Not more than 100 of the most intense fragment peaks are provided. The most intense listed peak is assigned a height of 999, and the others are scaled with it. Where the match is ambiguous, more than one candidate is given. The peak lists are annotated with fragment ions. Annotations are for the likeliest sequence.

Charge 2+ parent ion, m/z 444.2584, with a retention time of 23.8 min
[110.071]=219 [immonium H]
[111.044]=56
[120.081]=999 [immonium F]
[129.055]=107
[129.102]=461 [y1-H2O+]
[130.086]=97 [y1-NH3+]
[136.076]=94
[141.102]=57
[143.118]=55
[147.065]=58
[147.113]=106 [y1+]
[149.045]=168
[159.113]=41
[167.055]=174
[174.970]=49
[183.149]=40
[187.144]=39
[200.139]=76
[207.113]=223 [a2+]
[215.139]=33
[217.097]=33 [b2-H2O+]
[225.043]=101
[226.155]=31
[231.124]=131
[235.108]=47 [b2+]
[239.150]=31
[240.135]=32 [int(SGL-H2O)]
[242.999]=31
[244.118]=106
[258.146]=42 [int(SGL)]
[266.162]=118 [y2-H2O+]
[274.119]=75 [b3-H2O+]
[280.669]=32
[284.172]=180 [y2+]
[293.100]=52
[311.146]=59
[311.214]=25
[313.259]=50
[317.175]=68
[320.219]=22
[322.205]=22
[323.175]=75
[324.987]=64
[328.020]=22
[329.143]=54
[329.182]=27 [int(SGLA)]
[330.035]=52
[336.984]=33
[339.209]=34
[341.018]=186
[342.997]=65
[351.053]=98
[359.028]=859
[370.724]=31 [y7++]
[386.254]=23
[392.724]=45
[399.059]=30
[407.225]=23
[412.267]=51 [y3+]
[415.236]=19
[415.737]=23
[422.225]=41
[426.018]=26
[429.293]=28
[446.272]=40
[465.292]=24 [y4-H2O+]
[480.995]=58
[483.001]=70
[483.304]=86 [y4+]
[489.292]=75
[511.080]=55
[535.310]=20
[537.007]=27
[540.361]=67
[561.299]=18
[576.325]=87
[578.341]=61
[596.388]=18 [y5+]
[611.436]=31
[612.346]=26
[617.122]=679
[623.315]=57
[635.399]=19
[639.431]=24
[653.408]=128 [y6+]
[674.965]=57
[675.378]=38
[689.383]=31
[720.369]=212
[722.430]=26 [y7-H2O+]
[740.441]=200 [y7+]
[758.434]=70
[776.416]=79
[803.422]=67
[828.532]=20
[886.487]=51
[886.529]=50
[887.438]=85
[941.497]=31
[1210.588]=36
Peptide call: FSGLAKHK (prob. 99%)
Modified residues: none
Calculated monoisotopic mass: 886.5025 Da
Precursor mass error: -0.3 ppm
Intensity explained: 36%
Bond coverage: 7 of 7
Organism: Homo sapiens
Order not fixed by the main ion series: none

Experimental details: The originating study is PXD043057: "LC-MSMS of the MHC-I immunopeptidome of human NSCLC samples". Organism(s): Homo sapiens. Sample conditions: material: lung tumor tissue; clinical group: non-small cell lung carcinoma; extract: MHC class I immunoprecipitation (W6/32), eluted peptides. No protease was added before measurement. Recorded on orbitrap.